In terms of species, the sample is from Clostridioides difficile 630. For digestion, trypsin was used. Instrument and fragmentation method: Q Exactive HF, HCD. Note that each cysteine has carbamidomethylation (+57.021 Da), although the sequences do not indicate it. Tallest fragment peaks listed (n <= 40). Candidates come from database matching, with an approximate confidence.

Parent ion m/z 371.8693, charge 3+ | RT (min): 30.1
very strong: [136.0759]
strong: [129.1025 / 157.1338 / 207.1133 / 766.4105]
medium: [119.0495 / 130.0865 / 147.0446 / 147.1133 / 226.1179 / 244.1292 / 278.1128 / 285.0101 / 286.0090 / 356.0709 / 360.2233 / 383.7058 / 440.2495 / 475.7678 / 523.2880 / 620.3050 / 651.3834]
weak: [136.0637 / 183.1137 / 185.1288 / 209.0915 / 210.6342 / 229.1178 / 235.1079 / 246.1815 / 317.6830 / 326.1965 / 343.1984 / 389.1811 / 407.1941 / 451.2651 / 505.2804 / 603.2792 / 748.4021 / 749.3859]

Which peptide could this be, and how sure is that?
1. YAIDKYNVK - 0.99

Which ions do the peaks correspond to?
147.1133 y1 | 246.1815 y2 | 360.2233 y3 | 523.2880 y4 | 651.3834 y5 | 326.1965 y5²⁺ | 766.4105 y6 | 383.7058 y6²⁺ | 440.2495 y7²⁺ | 475.7678 y8²⁺ | 235.1079 b2 | 129.1025 y1-H2O | 130.0865 y1-NH3 | 343.1984 y3-NH3 | 505.2804 y4-H2O | 317.6830 y5-NH3²⁺ | 748.4021 y6-H2O | 749.3859 y6-NH3 | 207.1133 a2 | 157.1338 internal AI-CO | 185.1288 internal AI | 229.1178 internal ID | 244.1292 internal DK | 278.1128 internal YN | 407.1941 internal DKY | 136.0759 Imm-Y

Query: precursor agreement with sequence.
-0.5 ppm, based on a calculated m/z of 371.8695.

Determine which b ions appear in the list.
b2.